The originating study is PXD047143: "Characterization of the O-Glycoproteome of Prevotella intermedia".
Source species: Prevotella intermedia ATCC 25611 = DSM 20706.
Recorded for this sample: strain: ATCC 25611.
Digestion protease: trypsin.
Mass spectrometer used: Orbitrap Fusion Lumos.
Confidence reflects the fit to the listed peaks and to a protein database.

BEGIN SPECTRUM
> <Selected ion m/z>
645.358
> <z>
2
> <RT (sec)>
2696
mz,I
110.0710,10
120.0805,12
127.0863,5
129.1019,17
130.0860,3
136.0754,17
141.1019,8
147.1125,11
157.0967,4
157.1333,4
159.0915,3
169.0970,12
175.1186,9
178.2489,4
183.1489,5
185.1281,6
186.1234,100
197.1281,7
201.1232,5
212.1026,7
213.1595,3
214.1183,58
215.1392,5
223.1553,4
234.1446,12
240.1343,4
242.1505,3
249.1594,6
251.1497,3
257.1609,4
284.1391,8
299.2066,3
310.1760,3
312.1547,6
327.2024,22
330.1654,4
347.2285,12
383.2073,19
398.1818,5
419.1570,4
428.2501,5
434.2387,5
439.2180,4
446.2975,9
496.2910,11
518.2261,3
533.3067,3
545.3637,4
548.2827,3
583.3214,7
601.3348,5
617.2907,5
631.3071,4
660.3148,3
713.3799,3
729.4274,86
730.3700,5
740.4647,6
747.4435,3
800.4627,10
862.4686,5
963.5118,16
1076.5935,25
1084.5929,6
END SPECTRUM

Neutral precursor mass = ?
Take the m/z, subtract 1.00728, multiply what remains by 2, and you get 1288.701 Da.

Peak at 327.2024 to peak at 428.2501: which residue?
Between the peaks lies a gap of 101.0477, matching threonine (T), for which the residue mass is 101.0477.

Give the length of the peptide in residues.
The peptide is 11 residues long.

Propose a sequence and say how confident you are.
NVLTDW[+15.9949]VVISK
Posterior probability: 90%

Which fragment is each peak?
129.1019 -> y1-H2O; 130.0860 -> y1-NH3; 147.1125 -> y1; 159.0915 -> imm W; 186.1234 -> a2; 197.1281 -> int. LT-H2O; 201.1232 -> int. IS; 213.1595 -> int. VL; 214.1183 -> b2; 215.1392 -> int. LT; 234.1446 -> y2; 299.2066 -> a3; 310.1760 -> b3-NH3; 312.1547 -> int. LTD-H2O; 327.2024 -> b3; 330.1654 -> int. LTD; 347.2285 -> y3; 419.1570 -> int. TDW[+15.9949]; 428.2501 -> b4; 446.2975 -> y4; 518.2261 -> int. TDW[+15.9949]V; 545.3637 -> y5; 729.4274 -> y6-H2O; 747.4435 -> y6; 862.4686 -> y7; 963.5118 -> y8; 1076.5935 -> y9

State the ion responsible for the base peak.
At m/z 186.1234: a2, corresponding to the first 2 residues (NV), charge 1+, minus CO.

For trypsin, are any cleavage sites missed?
None present.

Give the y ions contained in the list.
y1, y2, y3, y4, y5, y6, y7, y8 and y9.